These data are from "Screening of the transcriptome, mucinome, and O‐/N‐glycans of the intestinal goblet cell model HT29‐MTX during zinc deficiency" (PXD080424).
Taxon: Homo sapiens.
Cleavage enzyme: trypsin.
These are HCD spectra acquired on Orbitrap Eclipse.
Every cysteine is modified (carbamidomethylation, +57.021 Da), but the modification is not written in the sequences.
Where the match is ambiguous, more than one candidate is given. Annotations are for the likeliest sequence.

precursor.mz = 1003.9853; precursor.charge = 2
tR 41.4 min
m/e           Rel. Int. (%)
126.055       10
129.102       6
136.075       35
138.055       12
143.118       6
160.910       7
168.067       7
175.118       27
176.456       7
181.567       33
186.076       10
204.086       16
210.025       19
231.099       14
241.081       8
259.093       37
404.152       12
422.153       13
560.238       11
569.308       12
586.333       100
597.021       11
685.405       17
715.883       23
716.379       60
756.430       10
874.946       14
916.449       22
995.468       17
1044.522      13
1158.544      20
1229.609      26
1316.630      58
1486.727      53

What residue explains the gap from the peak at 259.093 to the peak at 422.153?
With a residue mass of 163.063, tyrosine (Y) matches the gap of 163.060.

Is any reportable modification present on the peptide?
No, none.

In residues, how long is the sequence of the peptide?
The peptide has 18 residues.

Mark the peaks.
175.12,y1 +R
586.33,y5
685.41,y6 +V
756.43,y7 +A
916.45,y8 +C
1044.52,y9 +Q
1229.61,y11 +AN
1316.63,y12 +S
1486.73,y14 +GL
874.95,y16 2+ +YV
259.09,b2 +EE
422.15,b3 +Y
569.31,y5-NH3
241.08,b2-H2O
404.15,b3-H2O
560.24,b5-H2O
231.10,a2
995.47,prec-NH3 2+
136.08,Y immonium

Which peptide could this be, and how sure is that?
EEYVGLSANQCAVPAKDR - high, 99%

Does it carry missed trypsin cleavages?
The count is 1, after K16.

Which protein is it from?
Trefoil factor 3 (TFF3, Q07654), residues 22 to 39.

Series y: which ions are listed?
y1, y5, y6, y7, y8, y9, y11, y12, y14 and y16.

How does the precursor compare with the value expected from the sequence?
m/z calculated: 1003.9836. Resulting error: +1.6 ppm.